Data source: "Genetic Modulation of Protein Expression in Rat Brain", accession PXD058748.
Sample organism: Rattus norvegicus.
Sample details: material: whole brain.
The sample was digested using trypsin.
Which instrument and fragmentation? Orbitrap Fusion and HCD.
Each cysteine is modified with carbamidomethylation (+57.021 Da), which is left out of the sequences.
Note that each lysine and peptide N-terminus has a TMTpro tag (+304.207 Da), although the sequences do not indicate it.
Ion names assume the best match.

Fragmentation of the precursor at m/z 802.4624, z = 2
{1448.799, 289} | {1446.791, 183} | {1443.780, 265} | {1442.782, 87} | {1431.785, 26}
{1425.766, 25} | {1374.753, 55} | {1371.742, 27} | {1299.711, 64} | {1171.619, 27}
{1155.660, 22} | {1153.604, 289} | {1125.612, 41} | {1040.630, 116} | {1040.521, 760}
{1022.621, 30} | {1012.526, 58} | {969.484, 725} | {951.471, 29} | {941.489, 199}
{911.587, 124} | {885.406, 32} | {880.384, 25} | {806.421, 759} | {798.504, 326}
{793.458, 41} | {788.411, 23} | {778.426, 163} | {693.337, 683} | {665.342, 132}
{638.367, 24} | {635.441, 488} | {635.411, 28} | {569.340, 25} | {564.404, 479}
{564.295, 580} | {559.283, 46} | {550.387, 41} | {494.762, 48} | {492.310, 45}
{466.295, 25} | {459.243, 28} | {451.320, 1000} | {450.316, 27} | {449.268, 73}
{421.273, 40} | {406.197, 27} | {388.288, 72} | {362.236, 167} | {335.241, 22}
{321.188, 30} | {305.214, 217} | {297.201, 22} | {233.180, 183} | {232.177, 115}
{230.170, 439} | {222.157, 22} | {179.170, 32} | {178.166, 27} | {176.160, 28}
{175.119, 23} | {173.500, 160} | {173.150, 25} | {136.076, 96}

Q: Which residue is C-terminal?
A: The residue is lysine (K).

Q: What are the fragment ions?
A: immonium Y (136.076), whole tag (305.214), b1 (362.236), internal ELY (406.197), a2 (421.273), b2 (449.268), y1 (451.320), b3 (564.295), y2 (564.404), y3 (635.441), a4 (665.342), b4 (693.337), a5 (778.426), b5-H2O (788.411), prec-H2O++ (793.458), y4 (798.504), b5 (806.421), y5 (911.587), a6 (941.489), b6-H2O (951.471), b6 (969.484), a7 (1012.526), y6-H2O (1022.621), b7 (1040.521), y6 (1040.630), a8 (1125.612), b8 (1153.604), y7 (1155.660)

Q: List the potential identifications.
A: {"GSDELYAIK": 0.99}